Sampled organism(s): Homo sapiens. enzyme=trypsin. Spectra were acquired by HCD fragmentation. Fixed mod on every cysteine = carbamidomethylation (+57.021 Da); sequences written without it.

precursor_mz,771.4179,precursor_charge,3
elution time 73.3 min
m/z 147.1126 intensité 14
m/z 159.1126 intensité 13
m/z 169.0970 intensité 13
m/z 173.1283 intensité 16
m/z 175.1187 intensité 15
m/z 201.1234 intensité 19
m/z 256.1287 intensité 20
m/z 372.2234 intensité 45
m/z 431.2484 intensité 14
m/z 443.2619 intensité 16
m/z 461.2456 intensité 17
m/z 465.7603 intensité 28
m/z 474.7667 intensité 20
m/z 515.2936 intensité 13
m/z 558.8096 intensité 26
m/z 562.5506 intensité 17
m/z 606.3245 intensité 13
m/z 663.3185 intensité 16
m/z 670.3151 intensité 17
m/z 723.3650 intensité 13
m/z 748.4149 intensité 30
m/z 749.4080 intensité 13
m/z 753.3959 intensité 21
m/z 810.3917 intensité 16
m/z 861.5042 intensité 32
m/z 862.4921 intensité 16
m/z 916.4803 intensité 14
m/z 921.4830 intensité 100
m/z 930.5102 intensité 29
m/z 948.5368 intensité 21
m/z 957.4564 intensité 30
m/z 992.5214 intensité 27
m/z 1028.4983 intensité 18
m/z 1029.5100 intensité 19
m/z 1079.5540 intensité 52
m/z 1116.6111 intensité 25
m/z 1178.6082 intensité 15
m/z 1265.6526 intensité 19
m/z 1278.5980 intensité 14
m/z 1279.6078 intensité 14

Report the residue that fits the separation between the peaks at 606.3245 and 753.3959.
That is a gap of 147.0714, so it matches phenylalanine (F) (residue mass 147.0684).

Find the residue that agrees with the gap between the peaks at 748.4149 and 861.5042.
With a residue mass of 113.0841, leucine or isoleucine (L/I) matches the gap of 113.0893.

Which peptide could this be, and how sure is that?
AAPRPSPAISVSVSAPAFYAPQK (0.99)

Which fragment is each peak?
147.11 y1 | 169.10 int AP | 173.13 int IS-CO | 201.12 int IS | 256.13 int SPA | 372.22 y3 | 431.25 b9 2+ | 443.26 y4 | 461.25 y8 2+ | 465.76 b10-H2O 2+ | 474.77 b10 2+ | 515.29 b11-H2O 2+ | 558.81 b12-H2O 2+ | 606.32 y5 | 748.41 b8 | 753.40 y6 | 861.50 b9 | 921.48 y8 | 930.51 b10-H2O | 948.54 b10 | 992.52 y9 | 1079.55 y10 | 1116.61 b12-H2O | 1265.65 y12

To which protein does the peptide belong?
Zyxin (ZYX, Q15942), residues 2 to 24.

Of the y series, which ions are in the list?
y1, y3, y4, y5, y6, y8, y9, y10 and y12.

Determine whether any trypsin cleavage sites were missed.
The peptide contains none.